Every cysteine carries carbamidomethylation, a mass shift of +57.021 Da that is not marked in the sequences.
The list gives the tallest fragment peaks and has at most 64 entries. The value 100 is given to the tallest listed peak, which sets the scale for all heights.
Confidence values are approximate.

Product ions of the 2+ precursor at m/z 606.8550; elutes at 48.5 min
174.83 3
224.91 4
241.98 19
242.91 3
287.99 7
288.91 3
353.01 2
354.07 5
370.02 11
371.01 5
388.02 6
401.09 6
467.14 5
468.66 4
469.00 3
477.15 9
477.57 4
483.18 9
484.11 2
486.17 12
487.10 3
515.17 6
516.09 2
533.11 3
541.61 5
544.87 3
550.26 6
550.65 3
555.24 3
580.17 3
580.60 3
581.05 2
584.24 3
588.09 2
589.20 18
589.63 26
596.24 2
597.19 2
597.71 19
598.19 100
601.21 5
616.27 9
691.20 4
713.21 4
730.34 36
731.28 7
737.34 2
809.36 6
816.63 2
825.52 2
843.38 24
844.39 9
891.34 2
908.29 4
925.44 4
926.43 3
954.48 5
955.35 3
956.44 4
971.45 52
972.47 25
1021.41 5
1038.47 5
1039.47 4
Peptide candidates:
#1 LQQLNTNLIR [65%]
#2 LQQLNTNIIR [30%]
The sequence fits with Ile and with Leu.
What each peak is for the first candidate:
598.19  parent-H2O^2
971.45  y8
730.34  y6
972.47  y8 13C
843.38  y7
241.98  b2
486.17  y8^2
370.02  b3
844.39  y7 13C
616.27  y5
477.15  y8-H2O^2
483.18  b4
287.99  y2
731.28  y6 13C
515.17  y4
401.09  y3
954.48  y8-NH3
1038.47  b9
1021.41  b9-NH3
908.29  b8-NH3
925.44  b8
224.91  b2-NH3
1039.47  b9 13C
955.35  y8-NH3 13C
580.17  b5-NH3
516.09  y4 13C
597.19  b5
353.01  b3-NH3
484.11  b4 13C

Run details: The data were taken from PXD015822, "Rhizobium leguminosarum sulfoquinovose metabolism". The sample originates from Rhizobium cf. leguminosarum. Recorded for this sample: material: whole cell lysate; treatment: sulfoquinovose. Digestion was done with trypsin. Data were collected with CID fragmentation on LTQ Orbitrap Elite. Fragments were measured at unit resolution, so match them within 0.5 m/z.